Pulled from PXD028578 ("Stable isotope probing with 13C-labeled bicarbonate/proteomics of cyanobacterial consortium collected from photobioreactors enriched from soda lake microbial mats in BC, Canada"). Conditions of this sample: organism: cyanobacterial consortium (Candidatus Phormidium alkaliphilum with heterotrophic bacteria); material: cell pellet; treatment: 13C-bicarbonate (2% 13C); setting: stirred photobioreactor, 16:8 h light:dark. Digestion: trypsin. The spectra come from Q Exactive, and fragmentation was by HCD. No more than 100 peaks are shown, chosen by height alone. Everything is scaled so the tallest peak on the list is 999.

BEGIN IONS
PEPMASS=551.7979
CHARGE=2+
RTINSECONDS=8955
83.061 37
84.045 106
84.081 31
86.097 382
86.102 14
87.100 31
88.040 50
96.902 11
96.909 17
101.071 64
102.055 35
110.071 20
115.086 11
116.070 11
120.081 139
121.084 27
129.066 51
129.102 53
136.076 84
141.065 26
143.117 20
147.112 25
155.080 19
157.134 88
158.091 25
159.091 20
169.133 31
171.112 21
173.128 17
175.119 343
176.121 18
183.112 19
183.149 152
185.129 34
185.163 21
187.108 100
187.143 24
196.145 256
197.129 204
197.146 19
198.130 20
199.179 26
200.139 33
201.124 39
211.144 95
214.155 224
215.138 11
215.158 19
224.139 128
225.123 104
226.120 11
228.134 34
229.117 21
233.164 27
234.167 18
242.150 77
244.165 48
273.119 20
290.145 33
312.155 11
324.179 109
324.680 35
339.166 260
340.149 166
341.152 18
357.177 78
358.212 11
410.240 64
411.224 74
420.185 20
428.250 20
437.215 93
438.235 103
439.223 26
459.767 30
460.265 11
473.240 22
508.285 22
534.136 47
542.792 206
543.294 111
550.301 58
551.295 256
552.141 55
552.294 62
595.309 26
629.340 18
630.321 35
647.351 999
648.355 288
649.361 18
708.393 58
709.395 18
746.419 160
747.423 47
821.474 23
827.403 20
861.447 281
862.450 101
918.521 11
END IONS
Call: QLDVPLFDR
Estimated confidence: confident
Runners-up: -
Modifications: none; Precursor error: -0.6 ppm; Matched intensity: 72%; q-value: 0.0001; Neutral mass: 1101.581 Da
Explained peaks:
mz,ion
84.045,immonium Q-NH3
86.097,immonium L/I
87.100,immonium L/I+i
88.040,immonium D
101.071,a1
120.081,immonium F
121.084,immonium F+i
158.091,y1-NH3
169.133,internal VP-CO
175.119,y1
176.121,y1+i
183.149,internal PL-CO
197.129,internal VP
198.130,internal VP+i
201.124,internal LD-CO
211.144,internal PL
214.155,a2
215.158,a2+i
224.139,b2-H2O
225.123,b2-NH3
229.117,internal LD
242.150,b2
273.119,y2-NH3
290.145,y2
312.155,internal DVP
324.179,y5^2
324.680,y5^2+i
339.166,b3-H2O
340.149,b3-NH3
341.152,b3-NH3+i
357.177,b3
358.212,internal PLF
420.185,y3-NH3
437.215,y3
438.235,b4-H2O
439.223,b4-NH3
473.240,internal PLFD
542.792,precursor-H2O^2
543.294,precursor-H2O^2+i
629.340,y5-H2O
630.321,y5-NH3
647.351,y5
648.355,y5+i
649.361,y5+2i
746.419,y6
747.423,y6+i
861.447,y7
862.450,y7+i